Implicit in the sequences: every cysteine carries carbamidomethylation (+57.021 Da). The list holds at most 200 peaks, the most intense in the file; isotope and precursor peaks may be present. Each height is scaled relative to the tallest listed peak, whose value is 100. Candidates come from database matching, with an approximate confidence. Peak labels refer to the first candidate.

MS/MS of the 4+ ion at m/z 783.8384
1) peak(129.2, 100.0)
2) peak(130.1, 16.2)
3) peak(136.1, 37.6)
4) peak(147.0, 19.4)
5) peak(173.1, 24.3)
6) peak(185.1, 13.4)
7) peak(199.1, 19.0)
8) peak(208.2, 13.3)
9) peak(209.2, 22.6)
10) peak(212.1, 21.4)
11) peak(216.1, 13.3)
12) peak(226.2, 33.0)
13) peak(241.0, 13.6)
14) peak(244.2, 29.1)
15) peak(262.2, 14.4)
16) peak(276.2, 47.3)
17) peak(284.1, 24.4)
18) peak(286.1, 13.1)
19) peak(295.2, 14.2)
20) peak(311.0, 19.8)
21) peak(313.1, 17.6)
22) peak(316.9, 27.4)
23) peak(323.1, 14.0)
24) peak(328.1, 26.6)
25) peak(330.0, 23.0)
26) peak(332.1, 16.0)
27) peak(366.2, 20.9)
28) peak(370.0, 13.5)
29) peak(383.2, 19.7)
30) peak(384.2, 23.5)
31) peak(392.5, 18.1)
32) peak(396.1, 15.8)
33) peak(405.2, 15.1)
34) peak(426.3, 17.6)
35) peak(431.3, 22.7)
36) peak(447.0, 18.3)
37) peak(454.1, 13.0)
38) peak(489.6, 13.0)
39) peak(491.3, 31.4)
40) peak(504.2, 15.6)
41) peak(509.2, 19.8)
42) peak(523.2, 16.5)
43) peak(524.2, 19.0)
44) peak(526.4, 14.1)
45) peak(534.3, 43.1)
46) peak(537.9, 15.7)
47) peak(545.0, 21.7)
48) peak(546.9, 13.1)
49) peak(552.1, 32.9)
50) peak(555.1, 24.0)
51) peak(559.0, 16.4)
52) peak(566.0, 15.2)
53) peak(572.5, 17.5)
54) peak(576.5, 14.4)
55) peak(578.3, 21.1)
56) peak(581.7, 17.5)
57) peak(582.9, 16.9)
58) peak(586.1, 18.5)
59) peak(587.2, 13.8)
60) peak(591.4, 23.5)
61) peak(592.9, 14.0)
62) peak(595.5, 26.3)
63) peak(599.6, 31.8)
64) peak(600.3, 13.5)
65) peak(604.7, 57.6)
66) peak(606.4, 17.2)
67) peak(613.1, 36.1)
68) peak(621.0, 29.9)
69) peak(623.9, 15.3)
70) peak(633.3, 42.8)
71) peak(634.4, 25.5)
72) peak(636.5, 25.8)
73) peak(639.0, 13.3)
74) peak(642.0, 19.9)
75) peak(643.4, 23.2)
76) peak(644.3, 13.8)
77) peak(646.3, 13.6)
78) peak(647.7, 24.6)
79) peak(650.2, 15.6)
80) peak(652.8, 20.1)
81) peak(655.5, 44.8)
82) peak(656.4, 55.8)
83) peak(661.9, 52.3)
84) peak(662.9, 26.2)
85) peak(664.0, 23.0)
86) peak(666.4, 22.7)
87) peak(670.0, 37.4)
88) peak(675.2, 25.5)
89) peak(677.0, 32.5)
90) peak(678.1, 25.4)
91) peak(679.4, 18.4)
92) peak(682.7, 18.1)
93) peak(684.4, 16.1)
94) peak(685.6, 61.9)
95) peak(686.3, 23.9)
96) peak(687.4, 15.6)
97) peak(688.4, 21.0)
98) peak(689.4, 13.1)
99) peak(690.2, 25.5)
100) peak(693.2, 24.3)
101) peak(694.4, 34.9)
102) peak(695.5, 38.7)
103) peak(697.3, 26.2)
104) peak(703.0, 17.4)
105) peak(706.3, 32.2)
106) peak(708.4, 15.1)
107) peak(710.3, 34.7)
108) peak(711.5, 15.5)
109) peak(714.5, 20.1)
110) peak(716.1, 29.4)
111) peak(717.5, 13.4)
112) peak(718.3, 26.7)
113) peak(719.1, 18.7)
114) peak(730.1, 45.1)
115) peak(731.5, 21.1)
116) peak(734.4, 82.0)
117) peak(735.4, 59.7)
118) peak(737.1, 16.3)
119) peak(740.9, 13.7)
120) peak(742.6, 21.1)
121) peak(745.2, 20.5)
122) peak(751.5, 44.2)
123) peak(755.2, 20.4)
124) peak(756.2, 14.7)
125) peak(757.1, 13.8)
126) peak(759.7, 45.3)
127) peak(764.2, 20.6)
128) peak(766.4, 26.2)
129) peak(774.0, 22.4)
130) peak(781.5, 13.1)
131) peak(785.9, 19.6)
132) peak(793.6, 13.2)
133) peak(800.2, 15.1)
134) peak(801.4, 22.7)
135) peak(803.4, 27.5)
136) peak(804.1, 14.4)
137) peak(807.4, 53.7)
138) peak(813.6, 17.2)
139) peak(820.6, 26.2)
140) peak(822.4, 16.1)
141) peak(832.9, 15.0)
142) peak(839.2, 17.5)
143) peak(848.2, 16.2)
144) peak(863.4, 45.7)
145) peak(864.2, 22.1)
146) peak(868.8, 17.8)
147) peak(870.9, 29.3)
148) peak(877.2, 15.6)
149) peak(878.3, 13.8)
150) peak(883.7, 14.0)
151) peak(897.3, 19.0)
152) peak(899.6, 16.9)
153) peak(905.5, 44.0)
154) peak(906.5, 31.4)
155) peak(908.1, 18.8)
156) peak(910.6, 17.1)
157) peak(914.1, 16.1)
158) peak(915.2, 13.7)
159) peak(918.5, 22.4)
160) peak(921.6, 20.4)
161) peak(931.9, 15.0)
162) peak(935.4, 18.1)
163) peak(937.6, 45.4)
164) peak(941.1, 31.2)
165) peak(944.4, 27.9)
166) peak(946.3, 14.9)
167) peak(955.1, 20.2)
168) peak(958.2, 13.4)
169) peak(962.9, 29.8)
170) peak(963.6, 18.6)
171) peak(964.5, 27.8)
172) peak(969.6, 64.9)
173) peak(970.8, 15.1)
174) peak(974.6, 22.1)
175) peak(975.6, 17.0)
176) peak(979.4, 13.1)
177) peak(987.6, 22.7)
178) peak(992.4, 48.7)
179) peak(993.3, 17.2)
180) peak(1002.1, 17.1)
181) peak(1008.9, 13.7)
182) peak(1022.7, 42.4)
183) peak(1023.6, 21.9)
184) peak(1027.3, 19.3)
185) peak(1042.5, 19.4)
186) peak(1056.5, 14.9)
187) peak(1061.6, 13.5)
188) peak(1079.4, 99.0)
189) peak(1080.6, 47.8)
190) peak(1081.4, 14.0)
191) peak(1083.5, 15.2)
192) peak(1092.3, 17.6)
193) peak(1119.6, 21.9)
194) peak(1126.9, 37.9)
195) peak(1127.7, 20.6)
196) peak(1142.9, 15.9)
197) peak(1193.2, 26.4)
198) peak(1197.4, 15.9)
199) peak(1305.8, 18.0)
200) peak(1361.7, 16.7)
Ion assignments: 1079.4: y9 or b10, 734.4: y6, 685.6: y18^3 or b19^3, 992.4: y8, 276.2: y2, 863.4: y7, 759.7: p-H3PO4^4, 655.5: b7, 905.5: y16^2, 534.3: y4, 633.3: y5, 226.2: b2, 706.3: b14-H3PO4^2, 491.3: b10-H3PO4^2, 941.1: y25^3, 864.2: y7 M+1, 426.3: b4, 993.3: y8 M+1, 405.2: y3
Call: KPSIGGDKS[Phospho]EEDGEGEDDKSEETVEETR
Probability: 55%
Alternative assignments: KPS[Phospho]IGGDKSEEDGEGEDDKSEETVEETR, 45%
Taxon: Saccharomyces cerevisiae
Observed mass: 3131.324 Da

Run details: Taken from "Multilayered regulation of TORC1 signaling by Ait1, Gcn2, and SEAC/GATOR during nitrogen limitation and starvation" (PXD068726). The sample is from Saccharomyces cerevisiae. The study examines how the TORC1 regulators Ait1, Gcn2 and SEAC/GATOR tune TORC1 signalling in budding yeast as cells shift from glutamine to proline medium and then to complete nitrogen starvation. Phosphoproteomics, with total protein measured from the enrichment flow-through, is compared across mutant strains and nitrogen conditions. Digestion protease: trypsin. Data were collected on Orbitrap Fusion Lumos. Fragment m/z values are accurate only to about 0.5.